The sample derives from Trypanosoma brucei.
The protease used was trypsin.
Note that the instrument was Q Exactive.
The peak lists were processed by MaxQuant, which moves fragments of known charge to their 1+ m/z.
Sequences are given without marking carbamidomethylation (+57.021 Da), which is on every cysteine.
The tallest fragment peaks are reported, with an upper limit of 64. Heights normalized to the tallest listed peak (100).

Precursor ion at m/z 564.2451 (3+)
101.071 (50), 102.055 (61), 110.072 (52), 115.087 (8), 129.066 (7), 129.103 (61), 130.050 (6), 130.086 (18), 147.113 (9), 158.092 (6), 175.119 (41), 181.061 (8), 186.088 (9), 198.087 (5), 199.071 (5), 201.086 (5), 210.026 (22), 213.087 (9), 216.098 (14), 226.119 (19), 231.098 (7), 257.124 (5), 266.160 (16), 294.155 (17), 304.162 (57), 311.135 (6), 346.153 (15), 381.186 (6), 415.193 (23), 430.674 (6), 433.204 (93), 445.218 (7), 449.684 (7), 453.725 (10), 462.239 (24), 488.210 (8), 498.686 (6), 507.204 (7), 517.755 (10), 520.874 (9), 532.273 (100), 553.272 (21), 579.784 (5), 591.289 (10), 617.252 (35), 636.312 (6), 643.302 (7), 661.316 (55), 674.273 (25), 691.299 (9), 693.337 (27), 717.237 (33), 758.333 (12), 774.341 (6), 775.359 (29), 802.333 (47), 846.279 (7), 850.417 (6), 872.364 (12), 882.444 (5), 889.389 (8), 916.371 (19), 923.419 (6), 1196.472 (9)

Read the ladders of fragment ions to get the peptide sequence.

Precursor m/z = 564.2451, charge = 3+, neutral mass = 1689.713 Da.

The y series goes from the C-terminus, and its starting value is water plus a proton (19.018):
y1 175.119: +156.101 = R
y2 304.162: +129.043 = E
y3 433.204: +129.042 = E
y4 532.273: +99.069 = V
y5 661.316: +129.043 = E
y6 775.359: +114.043 = N
Gap from the last y ion to MH+: 915.36 = a gap of unknown composition

In the b series, reading runs from the N-terminus and begins at a proton (1.007):
b 488.210: +487.203 = a gap of unknown composition
b 617.252: +129.042 = E
b 674.273: +57.021 = G
b 802.333: +128.060 = Q
b 916.371: +114.038 = N

So far the sequence reads [487.203]EGQNNEVEER, with masses in place of the unread parts.

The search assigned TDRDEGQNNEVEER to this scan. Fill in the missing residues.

TDRD weighs 487.203, for the gap of 487.203.
The whole peptide comes to 1689.719 Da, against 1689.713 measured.

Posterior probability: 0.99
Ions assigned:
- Q immonium, 101.071
- E immonium, 102.055
- y1-NH3, 158.092
- y1, 175.119
- int(GQ), 186.088
- b2-H2O, 199.071
- y2, 304.162
- y3-H2O, 415.193
- y3, 433.204
- b8-H2O++, 449.684
- b4, 488.210
- b9-NH3++, 507.204
- y4, 532.273
- b5, 617.252
- y5-H2O, 643.302
- y5, 661.316
- b6, 674.273
- y6-NH3, 758.333
- a7, 774.341
- y6, 775.359
- b7, 802.333
- b8, 916.371